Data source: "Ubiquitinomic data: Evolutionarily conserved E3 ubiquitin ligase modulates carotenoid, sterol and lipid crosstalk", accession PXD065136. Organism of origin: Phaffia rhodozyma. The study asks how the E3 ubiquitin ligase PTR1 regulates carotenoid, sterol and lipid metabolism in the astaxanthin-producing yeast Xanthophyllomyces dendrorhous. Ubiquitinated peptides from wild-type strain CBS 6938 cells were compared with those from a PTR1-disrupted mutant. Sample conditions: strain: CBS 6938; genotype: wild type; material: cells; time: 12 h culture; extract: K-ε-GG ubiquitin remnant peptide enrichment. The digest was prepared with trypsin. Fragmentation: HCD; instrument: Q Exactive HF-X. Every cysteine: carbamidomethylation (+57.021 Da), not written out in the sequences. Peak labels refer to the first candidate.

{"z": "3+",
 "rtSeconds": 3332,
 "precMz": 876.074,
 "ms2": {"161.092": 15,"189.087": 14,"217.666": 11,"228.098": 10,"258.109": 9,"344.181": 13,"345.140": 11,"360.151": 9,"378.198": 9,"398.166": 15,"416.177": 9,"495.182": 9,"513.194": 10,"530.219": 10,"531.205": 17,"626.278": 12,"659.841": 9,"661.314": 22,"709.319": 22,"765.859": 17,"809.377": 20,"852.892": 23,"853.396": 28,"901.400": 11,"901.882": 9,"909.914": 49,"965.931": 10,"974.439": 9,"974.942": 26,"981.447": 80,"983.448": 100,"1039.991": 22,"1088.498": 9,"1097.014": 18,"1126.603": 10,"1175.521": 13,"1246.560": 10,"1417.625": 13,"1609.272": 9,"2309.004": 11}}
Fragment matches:
161.092 y3 2+
378.198 y4
981.447 y11
1175.521 y13
1246.560 y14
1417.625 y16
709.319 y16 2+
765.859 y17 2+
809.377 y18 2+
852.892 y19 2+
909.914 y20 2+
983.448 y21 2+
1039.991 y22 2+
1097.014 y23 2+
189.087 b2
661.314 b7
901.400 y20-NH3 2+
974.439 y21-H2O 2+
974.942 y21-NH3 2+
1088.498 y23-NH3 2+
258.109 b3-H2O
345.140 b4-H2O
416.177 b5-H2O
530.219 b6-H2O
531.205 b6-NH3
360.151 internal-SSAN
853.396 y19 2+ 13C
Best candidate: TSSSANIFNSSLGNAGHPTGSSSSGSSK (prob. 0.99)
PTMs: none; Calculated mass: 2625.1903 Da; Share of listed intensity explained: 81%; Protein: Sds3-like (A0A0F7SI50); Protein's organism: Phaffia rhodozyma; Measured neutral mass: 2625.200 Da; Order not shown by the fragments: T1-S2, S3-A5, G13-N14, G16-H17, P18-S24, S26-K28